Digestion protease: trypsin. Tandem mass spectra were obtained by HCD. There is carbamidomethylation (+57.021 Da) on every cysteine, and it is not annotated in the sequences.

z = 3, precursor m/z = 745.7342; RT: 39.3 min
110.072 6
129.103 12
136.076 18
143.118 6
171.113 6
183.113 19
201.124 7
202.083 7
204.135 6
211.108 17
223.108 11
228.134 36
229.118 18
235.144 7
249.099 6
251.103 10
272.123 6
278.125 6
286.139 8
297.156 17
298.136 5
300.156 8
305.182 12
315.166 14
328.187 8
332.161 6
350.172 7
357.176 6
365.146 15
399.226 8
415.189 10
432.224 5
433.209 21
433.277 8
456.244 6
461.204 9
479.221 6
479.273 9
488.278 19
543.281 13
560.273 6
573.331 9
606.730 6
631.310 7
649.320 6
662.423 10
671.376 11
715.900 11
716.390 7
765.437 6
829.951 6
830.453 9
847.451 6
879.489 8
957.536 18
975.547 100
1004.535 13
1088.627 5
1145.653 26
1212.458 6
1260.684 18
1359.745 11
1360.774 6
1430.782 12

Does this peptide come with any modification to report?
No modifications to list.

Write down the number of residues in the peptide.
Length: 21 residues.

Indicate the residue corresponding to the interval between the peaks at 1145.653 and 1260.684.
The spacing of 115.031 matches aspartate (D), whose residue mass is 115.027.

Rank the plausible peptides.
#1 INSYVEVAVDGLPSETKKTGK 99%

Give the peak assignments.
y2+ = 204.14; y3+ = 305.18; y4+ = 433.28; y6+ = 662.42; y9+ = 975.55; y9++ = 488.28; y10+ = 1088.63; y11+ = 1145.65; y11++ = 573.33; y12+ = 1260.68; y13+ = 1359.75; y14+ = 1430.78; y14++ = 715.90; y15++ = 765.44; y16++ = 829.95; y17++ = 879.49; y19++ = 1004.54; b2+ = 228.13; b3+ = 315.17; y1-H2O+ = 129.10; y9-H2O+ = 957.54; y9-H2O++ = 479.27; y13-H2O++ = 671.38; b2-NH3+ = 211.11; b3-H2O+ = 297.16; b3-NH3+ = 298.14; b4-NH3+ = 461.20; b5-NH3+ = 560.27; VA-CO internal = 143.12; VA internal = 171.11; VE-CO internal = 201.12; NS internal = 202.08; SY-CO internal = 223.11; VE internal = 229.12; SY internal = 251.10; VDG internal = 272.12; AVD internal = 286.14; EVA internal = 300.16; VEV internal = 328.19; SYV-H2O internal = 332.16; SYV internal = 350.17; NSY internal = 365.15; VEVA internal = 399.23; PSETK internal = 543.28; imm. Y = 136.08; y16++ isotope = 830.45

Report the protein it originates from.
NEDD4-like E3 ubiquitin-protein ligase WWP2 (WWP2, O00308), residues 38 to 58.

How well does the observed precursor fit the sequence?
Against the calculated m/z of 745.7338, the error is +0.6 ppm.

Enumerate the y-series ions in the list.
y2, y3, y4, y6, y9, y10, y11, y12, y13, y14, y15, y16, y17 and y19.